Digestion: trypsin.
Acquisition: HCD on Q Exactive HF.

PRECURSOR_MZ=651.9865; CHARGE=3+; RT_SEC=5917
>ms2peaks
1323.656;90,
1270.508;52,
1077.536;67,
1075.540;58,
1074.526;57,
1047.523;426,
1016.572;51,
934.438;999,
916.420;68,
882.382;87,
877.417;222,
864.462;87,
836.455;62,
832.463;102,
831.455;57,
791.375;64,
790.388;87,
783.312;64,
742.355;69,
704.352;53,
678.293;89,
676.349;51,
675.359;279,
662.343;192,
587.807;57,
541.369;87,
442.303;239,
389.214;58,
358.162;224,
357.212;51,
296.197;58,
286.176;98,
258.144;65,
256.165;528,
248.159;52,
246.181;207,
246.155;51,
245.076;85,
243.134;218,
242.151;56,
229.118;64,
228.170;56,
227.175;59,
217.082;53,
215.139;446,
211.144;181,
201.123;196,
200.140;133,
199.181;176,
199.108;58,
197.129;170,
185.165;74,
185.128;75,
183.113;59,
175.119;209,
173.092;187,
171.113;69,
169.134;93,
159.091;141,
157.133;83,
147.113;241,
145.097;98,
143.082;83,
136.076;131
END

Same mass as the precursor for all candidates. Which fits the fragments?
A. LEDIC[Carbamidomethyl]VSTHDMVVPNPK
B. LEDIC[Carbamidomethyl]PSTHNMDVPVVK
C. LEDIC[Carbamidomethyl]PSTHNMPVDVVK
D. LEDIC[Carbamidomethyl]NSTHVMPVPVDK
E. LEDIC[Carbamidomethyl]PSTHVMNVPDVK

Choose B, LEDIC[Carbamidomethyl]PSTHNMDVPVVK. Matched b and y ions by option: 6 for A, 10 for B, 8 for C, 6 for D and 8 for E.

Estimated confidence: almost certain
Matched peaks:
y1	147.113
a2	215.139
y2-H2O	228.170
b2	243.134
y2	246.181
internal-VPV	296.197
b3	358.162
y4	442.303
y5	541.369
y12++	662.343
y13++	742.355
y14-NH3++	790.388
b8	916.420
y12	1323.656
Probable second peptide in the scan: AAIIGSDGSVWAR, charge 2, m/z 651.84; its peaks: b2 143.082, y1 175.119, y2 246.155, b3 256.165, y6 675.359, y8 877.417, y9 934.438, y10 1047.523